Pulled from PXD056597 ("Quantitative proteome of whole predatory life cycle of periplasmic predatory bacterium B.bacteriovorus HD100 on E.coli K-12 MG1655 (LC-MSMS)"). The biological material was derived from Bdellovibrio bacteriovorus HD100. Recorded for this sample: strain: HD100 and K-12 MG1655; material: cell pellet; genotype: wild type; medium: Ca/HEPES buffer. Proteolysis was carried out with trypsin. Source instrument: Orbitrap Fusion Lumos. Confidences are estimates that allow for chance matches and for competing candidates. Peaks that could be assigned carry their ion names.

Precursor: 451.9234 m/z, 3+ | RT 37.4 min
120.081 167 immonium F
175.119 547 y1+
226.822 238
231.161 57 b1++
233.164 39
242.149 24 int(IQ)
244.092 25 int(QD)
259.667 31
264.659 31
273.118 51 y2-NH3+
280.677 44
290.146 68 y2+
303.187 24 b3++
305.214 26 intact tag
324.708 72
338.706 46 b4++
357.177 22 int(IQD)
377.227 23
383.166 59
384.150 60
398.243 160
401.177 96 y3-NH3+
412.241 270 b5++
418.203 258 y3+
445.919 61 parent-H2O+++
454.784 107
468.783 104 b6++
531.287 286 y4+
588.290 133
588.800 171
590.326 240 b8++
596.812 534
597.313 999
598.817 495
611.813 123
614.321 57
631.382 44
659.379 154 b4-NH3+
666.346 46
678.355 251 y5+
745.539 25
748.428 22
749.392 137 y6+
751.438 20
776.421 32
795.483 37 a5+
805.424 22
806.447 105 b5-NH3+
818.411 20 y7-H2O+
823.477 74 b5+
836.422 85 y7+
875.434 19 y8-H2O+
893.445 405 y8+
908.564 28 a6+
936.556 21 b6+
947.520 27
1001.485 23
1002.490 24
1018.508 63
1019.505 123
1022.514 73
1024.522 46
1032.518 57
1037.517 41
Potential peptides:
  [TMTpro]-RGSAFIQDR (prob. 0.99)
Theoretical neutral mass: 1352.7485 Da | Mass error: -0.1 ppm | Explained intensity: 48% | Bonds covered: 8 of 8 | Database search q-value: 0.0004 | Protein match: NADH-quinone oxidoreductase subunit H (nuoH, Q6MGN3) | Measured neutral mass: 1352.748 Da